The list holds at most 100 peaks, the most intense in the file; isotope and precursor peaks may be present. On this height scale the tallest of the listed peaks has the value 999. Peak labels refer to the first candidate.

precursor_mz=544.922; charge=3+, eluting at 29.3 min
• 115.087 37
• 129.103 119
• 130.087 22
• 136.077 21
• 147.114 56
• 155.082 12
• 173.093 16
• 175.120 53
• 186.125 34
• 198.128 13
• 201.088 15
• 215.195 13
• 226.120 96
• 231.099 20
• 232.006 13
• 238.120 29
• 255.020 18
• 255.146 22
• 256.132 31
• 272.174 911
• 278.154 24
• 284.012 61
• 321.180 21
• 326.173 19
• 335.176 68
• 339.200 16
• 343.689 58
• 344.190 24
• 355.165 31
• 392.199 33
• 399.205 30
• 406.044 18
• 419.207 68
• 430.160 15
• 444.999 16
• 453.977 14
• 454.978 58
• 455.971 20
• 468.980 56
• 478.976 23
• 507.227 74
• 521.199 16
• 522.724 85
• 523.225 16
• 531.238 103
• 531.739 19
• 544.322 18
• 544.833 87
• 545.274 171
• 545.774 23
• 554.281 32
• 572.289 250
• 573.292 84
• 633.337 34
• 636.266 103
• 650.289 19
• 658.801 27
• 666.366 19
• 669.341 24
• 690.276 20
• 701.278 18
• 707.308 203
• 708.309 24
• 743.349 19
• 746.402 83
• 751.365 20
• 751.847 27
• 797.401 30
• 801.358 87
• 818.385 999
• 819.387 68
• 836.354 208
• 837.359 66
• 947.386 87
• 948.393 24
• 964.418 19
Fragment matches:
m/z 129.10: y1-H2O
m/z 130.09: y1-NH3
m/z 147.11: y1
m/z 238.12: int(PSA-H2O)
m/z 256.13: int(PSA)
m/z 278.15: y2
m/z 326.17: b7-H2O++
m/z 335.18: b7++
m/z 355.17: int(PQE)
m/z 392.20: y3
m/z 399.21: b8++
m/z 430.16: int(AEDN)
m/z 507.23: y4
m/z 522.72: y9-NH3++
m/z 523.23: y9-NH3++ M+1
m/z 531.24: y9++
m/z 531.74: y9++ M+1
m/z 554.28: b6-H2O
m/z 572.29: b6
m/z 573.29: b6 M+1
m/z 636.27: y5
m/z 650.29: y12-NH3++
m/z 658.80: y12++
m/z 669.34: b7
m/z 690.28: y6-NH3
m/z 707.31: y6
m/z 708.31: y6 M+1
m/z 751.37: y14++
m/z 797.40: b8
m/z 836.35: y7
m/z 837.36: y7 M+1
m/z 947.39: y8-NH3
m/z 948.39: y8-NH3 M+1
m/z 964.42: y8
Shortlist:
1. MGKPSAPQEAEDNMK - 0.99
PTMs: none
Calculated mass: 1631.7283 Da
Matched intensity: 37%
Cleavages seen: 11 of 14
Taxon: Homo sapiens
Residues whose order the peaks leave open: G2-K3, P4-A6

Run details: Source species: Homo sapiens. Proteolytic enzyme: trypsin. Dissociation method: HCD.